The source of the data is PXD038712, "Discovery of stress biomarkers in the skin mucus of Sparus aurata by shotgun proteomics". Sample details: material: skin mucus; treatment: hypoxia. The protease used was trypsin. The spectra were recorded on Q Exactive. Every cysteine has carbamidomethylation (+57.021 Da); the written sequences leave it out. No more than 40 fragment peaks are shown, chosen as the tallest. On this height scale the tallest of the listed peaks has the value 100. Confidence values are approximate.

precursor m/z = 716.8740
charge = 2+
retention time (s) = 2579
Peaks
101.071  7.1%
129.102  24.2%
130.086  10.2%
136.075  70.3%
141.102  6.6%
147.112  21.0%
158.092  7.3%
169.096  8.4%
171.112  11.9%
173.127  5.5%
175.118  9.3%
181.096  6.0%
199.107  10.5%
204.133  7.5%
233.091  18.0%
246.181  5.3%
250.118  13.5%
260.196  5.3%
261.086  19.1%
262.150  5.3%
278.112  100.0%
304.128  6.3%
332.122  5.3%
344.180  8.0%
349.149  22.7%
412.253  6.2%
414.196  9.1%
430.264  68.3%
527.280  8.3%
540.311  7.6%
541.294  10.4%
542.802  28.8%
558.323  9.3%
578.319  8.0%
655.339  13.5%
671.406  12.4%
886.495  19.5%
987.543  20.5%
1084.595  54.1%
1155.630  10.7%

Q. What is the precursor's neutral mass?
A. 1431.733 Da; that is (m/z − 1.00728) times 2.

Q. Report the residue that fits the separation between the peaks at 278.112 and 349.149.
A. Observed 71.037, residue mass 71.037, matched to alanine (A).

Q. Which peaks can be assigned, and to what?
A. 147.112 y1+, 246.181 y2+, 430.264 y4+, 558.323 y5+, 671.406 y6+, 886.495 y8+, 987.543 y9+, 1084.595 y10+, 542.802 y10++, 1155.630 y11+, 578.319 y11++, 278.112 b2+, 349.149 b3+, 129.102 y1-H2O+, 130.086 y1-NH3+, 412.253 y4-H2O+, 540.311 y5-H2O+, 541.294 y5-NH3+, 261.086 b2-NH3+, 332.122 b3-NH3+, 250.118 a2+, 141.102 int AP-CO, 169.096 int AP, 171.112 int PT-CO, 181.096 int PT-H2O, 199.107 int PT, 414.196 int PTSQ, 527.280 int PTSQI, 655.339 int PTSQIQ, 101.071 Q immonium, 136.075 Y immonium

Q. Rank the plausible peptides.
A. YNAPTSQIQPSVK
Match confidence: 99%

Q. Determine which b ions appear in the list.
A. b2 and b3.

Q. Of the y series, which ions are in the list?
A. y1, y2, y4, y5, y6, y8, y9, y10 and y11.